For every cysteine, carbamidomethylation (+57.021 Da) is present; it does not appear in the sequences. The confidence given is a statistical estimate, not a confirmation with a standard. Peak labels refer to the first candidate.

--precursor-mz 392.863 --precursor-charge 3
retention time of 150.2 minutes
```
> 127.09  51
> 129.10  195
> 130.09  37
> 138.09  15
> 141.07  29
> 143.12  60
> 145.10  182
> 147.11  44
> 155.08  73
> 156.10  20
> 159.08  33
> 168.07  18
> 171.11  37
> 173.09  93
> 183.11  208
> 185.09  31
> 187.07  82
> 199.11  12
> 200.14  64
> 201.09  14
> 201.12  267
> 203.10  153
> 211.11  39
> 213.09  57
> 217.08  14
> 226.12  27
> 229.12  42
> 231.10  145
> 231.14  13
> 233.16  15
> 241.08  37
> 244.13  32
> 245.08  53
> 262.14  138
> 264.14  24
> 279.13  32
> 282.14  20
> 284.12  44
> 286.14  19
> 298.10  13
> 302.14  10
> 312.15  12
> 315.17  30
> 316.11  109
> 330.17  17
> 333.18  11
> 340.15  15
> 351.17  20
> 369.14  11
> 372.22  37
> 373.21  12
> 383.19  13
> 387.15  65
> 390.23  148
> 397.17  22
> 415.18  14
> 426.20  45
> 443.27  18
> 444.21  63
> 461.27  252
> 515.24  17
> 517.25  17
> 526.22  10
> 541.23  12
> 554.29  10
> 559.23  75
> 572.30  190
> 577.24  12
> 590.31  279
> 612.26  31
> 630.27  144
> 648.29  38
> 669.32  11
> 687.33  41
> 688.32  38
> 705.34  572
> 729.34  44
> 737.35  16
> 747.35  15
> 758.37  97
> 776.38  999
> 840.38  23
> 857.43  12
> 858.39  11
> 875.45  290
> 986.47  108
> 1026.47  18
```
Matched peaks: 147.11 y(1)+, 262.14 y(2)+, 390.23 y(3)+, 461.27 y(4)+, 590.31 y(5)+, 705.34 y(6)+, 776.38 y(7)+, 875.45 y(8)+, 173.09 b(2)+, 302.14 b(3)+, 129.10 y(1)-H2O+, 130.09 y(1)-NH3+, 244.13 y(2)-H2O+, 372.22 y(3)-H2O+, 373.21 y(3)-NH3+, 443.27 y(4)-H2O+, 572.30 y(5)-H2O+, 687.33 y(6)-H2O+, 688.32 y(6)-NH3+, 758.37 y(7)-H2O+, 857.43 y(8)-H2O+, 986.47 y(9)-H2O+, 155.08 b(2)-H2O+, 284.12 b(3)-H2O+, 383.19 b(4)-H2O+, 145.10 a(2)+, 143.12 int(VA-CO), 159.08 int(AD-CO), 171.11 int(VA), 187.07 int(AD), 200.14 int(AK), 201.09 int(EA), 201.12 int(EV-CO), 203.10 int(TE-CO), 211.11 int(EV-H2O), 213.09 int(TE-H2O), 217.08 int(DE-CO), 229.12 int(EV), 231.10 int(TE), 245.08 int(DE), 286.14 int(VAD), 298.10 int(ADE-H2O), 312.15 int(TEV-H2O), 315.17 int(AKD), 316.11 int(ADE), 330.17 int(TEV), 387.15 int(ADEA), 415.18 int(EVAD), 444.21 int(DEAK)
Top hit: ATEVADEAKDK, 99%
PTMs: none | Molecular formula: C48H81N13O21 | Explained intensity: 82% | Backbone bonds with an ion: 9 of 10 | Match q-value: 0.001 | Source protein: Late embryogenesis abundant protein (APY09_02980, A0A0V8RZ52) | Position in protein: 65-75 | Taxon: Schaalia odontolytica | Measured neutral mass: 1175.567 Da

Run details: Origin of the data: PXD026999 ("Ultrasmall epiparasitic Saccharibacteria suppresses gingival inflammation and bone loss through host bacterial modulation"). Origin (species): Schaalia odontolytica. The sample: material: cell wall; medium: brain heart infusion (BHI) broth; time: 24 h growth; extract: mutanolysin-released cell wall proteins. The digestion used trypsin. What were the spectra measured on? Orbitrap Fusion.